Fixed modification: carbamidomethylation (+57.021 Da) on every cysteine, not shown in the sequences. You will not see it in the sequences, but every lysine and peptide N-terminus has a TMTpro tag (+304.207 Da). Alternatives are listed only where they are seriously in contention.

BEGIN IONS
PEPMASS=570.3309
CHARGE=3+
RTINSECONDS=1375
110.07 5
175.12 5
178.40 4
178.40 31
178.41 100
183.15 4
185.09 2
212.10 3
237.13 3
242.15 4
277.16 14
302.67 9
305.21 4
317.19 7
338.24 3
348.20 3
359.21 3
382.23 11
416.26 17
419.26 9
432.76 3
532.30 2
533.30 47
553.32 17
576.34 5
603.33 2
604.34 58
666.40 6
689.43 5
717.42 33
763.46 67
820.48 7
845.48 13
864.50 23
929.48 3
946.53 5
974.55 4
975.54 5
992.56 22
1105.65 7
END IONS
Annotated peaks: y1 +R (175.12) | y3 +AA (317.19) | y4 +V (416.26) | y5 +H (553.32) | y5++ (277.16) | y6 +L (666.40) | y7 +P (763.46) | y7++ (382.23) | y8 +T (864.50) | y8++ (432.76) | y9 +Q (992.56) | y10 +L (1105.65) | b1 +N (419.26) | b2 +N (533.30) | b3 +A (604.34) | b4 +L (717.42) | b5 +Q (845.48) | b6 +T (946.53) | y9-H2O (974.55) | y9-NH3 (975.54) | a3 (576.34) | a4 (689.43) | int. HV (237.13) | int. LQ (242.15) | int. PLH (348.20) | H immonium (110.07) | intact tag (305.21)
Leading candidate: NNALQTPLHVAAR
Certainty: confident, 99%
Modified residues: only the fixed ones
Chemical formula: C68[13C]7H126N22[15N]2O21
Precursor error: +0.2 ppm
Cleavages seen: 11 of 12
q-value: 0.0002
Protein: Serine/threonine-protein phosphatase 6 regulatory ankyrin repeat subunit B (ANKRD44, Q8N8A2)
Protein's organism: Homo sapiens
Precursor neutral mass: 1707.971 Da
Order not fixed by the main ion series: none

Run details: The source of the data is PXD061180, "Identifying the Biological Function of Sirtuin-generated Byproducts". Sample origin: Homo sapiens. Cleavage enzyme: trypsin. Fragment spectra were generated by HCD and measured on Orbitrap Fusion Lumos.